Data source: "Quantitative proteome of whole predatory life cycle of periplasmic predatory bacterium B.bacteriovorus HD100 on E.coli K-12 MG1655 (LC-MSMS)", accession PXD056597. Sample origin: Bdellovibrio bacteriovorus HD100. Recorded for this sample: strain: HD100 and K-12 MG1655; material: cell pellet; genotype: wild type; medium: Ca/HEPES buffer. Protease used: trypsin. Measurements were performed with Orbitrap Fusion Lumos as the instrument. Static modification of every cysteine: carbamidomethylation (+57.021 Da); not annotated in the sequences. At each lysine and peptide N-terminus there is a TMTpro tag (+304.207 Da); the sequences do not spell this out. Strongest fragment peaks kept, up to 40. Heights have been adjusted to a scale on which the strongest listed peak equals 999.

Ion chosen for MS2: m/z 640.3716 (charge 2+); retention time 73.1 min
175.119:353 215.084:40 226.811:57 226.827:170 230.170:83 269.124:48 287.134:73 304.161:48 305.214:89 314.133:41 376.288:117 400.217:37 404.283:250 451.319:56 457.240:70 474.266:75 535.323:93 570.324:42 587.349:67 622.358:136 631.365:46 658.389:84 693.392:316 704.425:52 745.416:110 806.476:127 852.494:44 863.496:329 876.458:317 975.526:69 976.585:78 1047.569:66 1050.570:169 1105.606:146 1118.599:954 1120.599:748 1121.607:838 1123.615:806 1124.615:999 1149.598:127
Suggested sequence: VMSALGLER
Confidence: firm
Modified residues: only the fixed ones
Elemental formula: C49[13C]7H99N13[15N]2O16S
Monoisotopic mass: 1278.7290 Da
Intensity explained: 34%
Cleavages seen: 8 of 8
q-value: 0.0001
Protein match: LPS biosynthesis protein WbpG (wbpG, Q6MME4)
Location: 382-390
Order not shown by the fragments: none
Labelled peaks: {"175.119": "y_1", "287.134": "y_2-NH3", "304.161": "y_2", "305.214": "intact tag", "376.288": "a_1", "400.217": "y_3-NH3", "404.283": "b_1", "457.240": "y_4-NH3", "474.266": "y_4", "535.323": "b_2", "570.324": "y_5-NH3", "587.349": "y_5", "622.358": "b_3", "631.365": "p-H2O++", "658.389": "y_6", "693.392": "b_4", "745.416": "y_7", "806.476": "b_5", "863.496": "b_6", "876.458": "y_8", "976.585": "b_7"}